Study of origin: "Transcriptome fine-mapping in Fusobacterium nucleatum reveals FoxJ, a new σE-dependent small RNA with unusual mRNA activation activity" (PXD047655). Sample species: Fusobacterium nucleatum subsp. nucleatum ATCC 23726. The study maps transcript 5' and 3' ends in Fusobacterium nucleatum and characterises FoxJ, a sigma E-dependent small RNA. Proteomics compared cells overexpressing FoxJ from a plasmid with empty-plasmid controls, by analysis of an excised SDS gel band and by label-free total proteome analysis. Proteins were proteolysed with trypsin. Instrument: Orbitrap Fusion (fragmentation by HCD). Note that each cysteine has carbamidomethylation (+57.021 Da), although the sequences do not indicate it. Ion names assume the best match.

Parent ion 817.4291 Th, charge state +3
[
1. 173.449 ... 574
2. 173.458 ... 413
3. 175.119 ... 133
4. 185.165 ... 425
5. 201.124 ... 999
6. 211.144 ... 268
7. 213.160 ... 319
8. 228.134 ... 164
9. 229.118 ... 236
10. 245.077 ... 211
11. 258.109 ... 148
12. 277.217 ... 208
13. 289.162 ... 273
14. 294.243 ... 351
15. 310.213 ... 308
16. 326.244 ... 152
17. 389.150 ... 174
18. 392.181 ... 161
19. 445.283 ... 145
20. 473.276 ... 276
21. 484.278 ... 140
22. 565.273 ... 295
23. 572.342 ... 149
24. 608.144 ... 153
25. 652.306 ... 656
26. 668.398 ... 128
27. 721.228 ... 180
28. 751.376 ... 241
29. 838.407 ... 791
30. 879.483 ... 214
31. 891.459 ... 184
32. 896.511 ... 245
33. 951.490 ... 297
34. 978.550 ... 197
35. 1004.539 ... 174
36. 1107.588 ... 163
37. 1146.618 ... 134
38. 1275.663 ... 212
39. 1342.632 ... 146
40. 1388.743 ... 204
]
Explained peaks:
175.119 → y1
289.162 → y3
565.273 → y5
652.306 → y6
751.376 → y7
838.407 → y8
951.490 → y9
1342.632 → y12
213.160 → b2
484.278 → b5
668.398 → b7
896.511 → b9
185.165 → a2
Candidate sequences: {"IVGDVLALDIVDEFLSVSFEGGR": 0.98}
Modified residues: none
Calculated monoisotopic mass: 2449.2741 Da
Precursor mass error: -3.5 ppm
Matched intensity: 38%
Protein's organism: Fusobacterium nucleatum